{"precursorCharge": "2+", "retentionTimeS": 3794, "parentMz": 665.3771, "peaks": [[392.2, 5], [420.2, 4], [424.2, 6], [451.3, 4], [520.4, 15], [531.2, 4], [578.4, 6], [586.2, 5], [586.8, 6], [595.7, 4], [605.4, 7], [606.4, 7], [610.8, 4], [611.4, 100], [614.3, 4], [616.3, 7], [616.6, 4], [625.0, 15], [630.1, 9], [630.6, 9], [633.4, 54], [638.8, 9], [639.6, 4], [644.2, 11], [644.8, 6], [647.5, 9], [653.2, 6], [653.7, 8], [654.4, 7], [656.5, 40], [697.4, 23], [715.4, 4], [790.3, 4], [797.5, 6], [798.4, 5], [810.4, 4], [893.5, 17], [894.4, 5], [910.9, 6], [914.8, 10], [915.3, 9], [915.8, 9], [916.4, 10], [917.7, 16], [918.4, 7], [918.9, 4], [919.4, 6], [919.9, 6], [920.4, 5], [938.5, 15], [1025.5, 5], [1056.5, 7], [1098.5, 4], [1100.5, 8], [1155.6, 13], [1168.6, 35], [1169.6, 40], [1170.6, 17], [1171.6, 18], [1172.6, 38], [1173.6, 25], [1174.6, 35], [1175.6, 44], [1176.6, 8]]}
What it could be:
1. (+304.21)-SGAIPYYVR - very strong
Modifications: a TMTpro tag on the N-terminus; Molecular formula: C56[13C]7H97N13[15N]2O16; Calculated mass: 1328.7413 Da; Mass error: -1.3 ppm; Intensity explained: 25%; Backbone bonds with an ion: 6 of 8; Protein match: S-adenosyl methyltransferase (KY5_6583c, A0A291QIR1); Protein positions: 228-236; Organism: Streptomyces formicae; Precursor neutral mass: 1328.740 Da; Order not shown by the fragments: G2-A3, P5-Y6
Peak annotations: b4 633.4; prec-H2O++ 656.5; y5 697.4; b6 893.5; y8 938.5; b3 520.4; b8 1155.6; b7 1056.5; a4 605.4; b1 392.2; b6 iso1 894.4; y3-NH3 420.2; y6 810.4

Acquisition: In terms of species, the sample is from Streptomyces formicae. Sample conditions: material: whole-cell biomass; medium: SFM agar; time: 5 days growth. Digestion was done with trypsin. Acquisition details: instrument Orbitrap Eclipse, fragmentation CID. Fragment tolerance: 0.5 m/z.